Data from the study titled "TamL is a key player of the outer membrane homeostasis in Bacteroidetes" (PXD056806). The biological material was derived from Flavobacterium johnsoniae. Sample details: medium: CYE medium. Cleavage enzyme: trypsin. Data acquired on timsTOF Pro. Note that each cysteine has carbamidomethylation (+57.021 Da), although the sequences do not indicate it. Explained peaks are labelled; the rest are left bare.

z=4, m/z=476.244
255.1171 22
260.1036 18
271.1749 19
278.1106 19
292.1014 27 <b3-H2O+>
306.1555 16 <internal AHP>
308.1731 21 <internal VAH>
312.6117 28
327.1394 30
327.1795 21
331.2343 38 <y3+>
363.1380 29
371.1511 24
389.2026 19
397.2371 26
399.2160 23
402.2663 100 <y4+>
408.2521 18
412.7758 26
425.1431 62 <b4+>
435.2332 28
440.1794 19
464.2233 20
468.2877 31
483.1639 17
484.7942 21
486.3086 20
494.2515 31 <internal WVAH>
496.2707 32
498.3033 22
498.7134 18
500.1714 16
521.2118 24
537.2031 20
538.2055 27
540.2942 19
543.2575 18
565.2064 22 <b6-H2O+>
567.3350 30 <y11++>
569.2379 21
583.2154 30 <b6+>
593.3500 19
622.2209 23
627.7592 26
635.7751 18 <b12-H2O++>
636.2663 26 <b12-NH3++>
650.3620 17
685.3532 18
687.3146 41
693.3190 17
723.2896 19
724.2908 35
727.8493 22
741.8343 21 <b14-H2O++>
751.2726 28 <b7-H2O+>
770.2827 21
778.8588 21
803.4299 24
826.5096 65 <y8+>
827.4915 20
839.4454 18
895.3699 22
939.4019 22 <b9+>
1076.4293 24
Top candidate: N(+0.98)GHDGTWVAHPDLVAIAK (moderate, 80%); or something else (very low, 20%)
Neutral mass: 1900.947 Da